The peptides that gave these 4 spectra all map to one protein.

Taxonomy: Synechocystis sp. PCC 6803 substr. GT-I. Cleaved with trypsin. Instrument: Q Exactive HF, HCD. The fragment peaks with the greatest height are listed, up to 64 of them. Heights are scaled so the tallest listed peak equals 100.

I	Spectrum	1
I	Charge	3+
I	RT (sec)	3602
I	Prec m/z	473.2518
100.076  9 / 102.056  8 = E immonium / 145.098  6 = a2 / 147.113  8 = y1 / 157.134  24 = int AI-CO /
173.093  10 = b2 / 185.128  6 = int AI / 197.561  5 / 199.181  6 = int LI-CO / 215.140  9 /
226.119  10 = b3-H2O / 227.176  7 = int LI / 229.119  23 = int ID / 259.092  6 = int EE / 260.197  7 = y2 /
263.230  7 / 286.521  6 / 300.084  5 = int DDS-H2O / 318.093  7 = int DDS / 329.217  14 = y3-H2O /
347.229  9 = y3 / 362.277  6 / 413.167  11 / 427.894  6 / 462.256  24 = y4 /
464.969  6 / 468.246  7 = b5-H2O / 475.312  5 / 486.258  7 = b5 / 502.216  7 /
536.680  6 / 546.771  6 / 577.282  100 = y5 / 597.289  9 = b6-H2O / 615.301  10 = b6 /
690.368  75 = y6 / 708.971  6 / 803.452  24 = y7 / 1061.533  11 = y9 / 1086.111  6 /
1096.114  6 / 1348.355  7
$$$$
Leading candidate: ATAIEELIDDSIK
Chance of being right: 99%

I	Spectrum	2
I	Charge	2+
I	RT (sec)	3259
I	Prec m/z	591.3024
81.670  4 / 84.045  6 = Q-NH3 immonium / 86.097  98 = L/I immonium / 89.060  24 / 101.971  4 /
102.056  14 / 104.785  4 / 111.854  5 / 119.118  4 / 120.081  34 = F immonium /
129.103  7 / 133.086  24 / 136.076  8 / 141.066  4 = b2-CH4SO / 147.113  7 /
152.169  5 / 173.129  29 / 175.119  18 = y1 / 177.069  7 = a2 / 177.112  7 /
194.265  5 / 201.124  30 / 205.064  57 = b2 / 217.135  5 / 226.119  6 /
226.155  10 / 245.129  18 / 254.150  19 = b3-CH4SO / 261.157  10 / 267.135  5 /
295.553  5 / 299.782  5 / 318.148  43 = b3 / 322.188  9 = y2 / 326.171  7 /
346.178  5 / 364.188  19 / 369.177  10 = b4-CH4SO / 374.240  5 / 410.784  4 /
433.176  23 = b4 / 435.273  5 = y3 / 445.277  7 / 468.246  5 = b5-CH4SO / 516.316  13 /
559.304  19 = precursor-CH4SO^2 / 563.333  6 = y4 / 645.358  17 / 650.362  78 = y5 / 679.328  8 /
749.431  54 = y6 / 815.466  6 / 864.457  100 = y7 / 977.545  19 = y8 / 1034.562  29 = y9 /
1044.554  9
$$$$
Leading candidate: M(ox)GLDVSQLFR
Chance of being right: 99%

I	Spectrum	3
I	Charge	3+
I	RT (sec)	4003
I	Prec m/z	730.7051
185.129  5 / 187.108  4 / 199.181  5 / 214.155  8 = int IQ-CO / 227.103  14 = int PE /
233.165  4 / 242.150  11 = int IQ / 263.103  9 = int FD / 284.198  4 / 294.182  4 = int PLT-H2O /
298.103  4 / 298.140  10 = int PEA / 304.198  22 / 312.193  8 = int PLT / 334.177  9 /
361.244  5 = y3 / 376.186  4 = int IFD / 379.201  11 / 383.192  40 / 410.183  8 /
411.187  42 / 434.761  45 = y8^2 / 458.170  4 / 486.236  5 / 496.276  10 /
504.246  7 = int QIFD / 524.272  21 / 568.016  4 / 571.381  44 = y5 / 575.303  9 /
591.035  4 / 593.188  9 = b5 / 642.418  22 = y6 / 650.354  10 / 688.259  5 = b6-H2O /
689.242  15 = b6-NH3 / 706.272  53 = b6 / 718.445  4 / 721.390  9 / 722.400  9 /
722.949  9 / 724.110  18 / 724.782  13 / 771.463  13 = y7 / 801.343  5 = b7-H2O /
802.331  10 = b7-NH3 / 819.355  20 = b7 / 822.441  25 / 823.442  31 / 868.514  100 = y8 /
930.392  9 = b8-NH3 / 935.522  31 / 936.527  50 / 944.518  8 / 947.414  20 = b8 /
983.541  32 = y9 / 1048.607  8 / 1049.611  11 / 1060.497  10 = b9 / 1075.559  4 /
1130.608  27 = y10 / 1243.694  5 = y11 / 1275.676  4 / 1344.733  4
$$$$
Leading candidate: SDM(ox)ENLIQIFDPEAPLTIK
Chance of being right: 99%

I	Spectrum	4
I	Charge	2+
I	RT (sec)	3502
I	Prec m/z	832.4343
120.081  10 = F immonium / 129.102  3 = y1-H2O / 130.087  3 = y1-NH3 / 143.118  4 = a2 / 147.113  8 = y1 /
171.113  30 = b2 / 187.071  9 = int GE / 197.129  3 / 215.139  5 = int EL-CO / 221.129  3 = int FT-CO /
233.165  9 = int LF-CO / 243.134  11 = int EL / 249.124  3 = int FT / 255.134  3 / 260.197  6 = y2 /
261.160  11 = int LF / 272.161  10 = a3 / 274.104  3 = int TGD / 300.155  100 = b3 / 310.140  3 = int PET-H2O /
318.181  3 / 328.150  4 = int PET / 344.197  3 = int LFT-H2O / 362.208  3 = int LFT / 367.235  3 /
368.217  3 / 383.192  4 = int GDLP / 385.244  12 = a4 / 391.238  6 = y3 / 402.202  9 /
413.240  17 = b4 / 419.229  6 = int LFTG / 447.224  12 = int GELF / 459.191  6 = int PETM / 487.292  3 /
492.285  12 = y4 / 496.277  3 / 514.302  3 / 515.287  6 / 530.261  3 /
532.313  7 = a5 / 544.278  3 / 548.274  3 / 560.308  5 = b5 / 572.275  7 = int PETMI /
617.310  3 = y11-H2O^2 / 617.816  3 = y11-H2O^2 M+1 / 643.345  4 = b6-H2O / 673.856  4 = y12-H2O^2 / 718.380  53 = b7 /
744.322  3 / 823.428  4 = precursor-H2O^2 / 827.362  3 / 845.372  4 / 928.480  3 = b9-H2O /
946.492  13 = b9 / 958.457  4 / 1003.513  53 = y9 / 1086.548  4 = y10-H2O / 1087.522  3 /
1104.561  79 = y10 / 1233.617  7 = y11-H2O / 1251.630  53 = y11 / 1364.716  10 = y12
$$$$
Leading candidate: LGELFTGDLPETMIK
Chance of being right: 99%

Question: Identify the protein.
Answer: Trigger factor (tig, Q55511).

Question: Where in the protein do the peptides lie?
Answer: ATAIEELIDDSIK (65-77), SDMENLIQIFDPEAPLTIK (95-113), LGELFTGDLPETMIK (309-323), MGLDVSQLFR (340-349).

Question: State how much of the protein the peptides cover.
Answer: 57 of 471 residues covered (12%).